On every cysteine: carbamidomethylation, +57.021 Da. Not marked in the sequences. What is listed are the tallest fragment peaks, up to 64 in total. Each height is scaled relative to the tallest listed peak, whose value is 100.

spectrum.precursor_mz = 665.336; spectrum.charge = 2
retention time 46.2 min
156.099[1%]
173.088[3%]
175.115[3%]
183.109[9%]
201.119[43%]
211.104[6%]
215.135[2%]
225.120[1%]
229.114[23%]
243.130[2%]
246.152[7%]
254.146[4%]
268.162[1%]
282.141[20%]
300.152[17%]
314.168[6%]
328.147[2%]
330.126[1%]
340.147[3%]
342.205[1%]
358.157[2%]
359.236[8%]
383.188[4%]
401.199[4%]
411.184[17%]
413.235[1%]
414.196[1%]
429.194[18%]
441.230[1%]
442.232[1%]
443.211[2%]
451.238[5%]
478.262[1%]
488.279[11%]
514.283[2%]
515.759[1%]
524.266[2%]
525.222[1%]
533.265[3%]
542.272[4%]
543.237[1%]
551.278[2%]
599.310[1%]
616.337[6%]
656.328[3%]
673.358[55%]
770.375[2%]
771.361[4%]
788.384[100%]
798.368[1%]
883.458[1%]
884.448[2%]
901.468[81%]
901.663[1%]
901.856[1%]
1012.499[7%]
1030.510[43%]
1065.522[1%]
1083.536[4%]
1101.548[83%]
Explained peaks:
| m/z | ion |
|---|---|
| 175.12 | y1 +R |
| 246.15 | y2 +A |
| 359.24 | y3 +L |
| 488.28 | y4 +E |
| 616.34 | y5 +Q |
| 673.36 | y6 +G |
| 788.38 | y7 +D |
| 901.47 | y8 +L |
| 451.24 | y8++ |
| 1030.51 | y9 +E |
| 515.76 | y9++ |
| 1101.55 | y10 +A |
| 551.28 | y10++ |
| 229.11 | b2 +EV |
| 300.15 | b3 +A |
| 429.19 | b4 +E |
| 542.27 | b5 +L |
| 599.31 | y5-NH3 |
| 770.38 | y7-H2O |
| 771.36 | y7-NH3 |
| 883.46 | y8-H2O |
| 884.45 | y8-NH3 |
| 442.23 | y8-H2O++ |
| 1012.50 | y9-H2O |
| 1083.54 | y10-H2O |
| 211.10 | b2-H2O |
| 282.14 | b3-H2O |
| 411.18 | b4-H2O |
| 524.27 | b5-H2O |
| 201.12 | a2 |
| 401.20 | a4 |
| 514.28 | a5 |
| 656.33 | precursor-H2O++ |
| 314.17 | internal AEL |
| 340.15 | internal ELD-H2O |
| 358.16 | internal ELD |
| 413.24 | internal VAEL |
| 414.20 | internal LDGQ |
Proposed sequence: EVAELDGQELAR
Assignment confidence: near certain
Modified residues: none
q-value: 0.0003
Protein's organism: Pseudomonas phage
Observed mass: 1328.657 Da
Order not fixed by the main ion series: E1-V2

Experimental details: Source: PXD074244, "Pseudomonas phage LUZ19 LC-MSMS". The sample is from Pseudomonas phage LUZ19. Peptides were produced with trypsin as the protease. Spectrometer: impact II.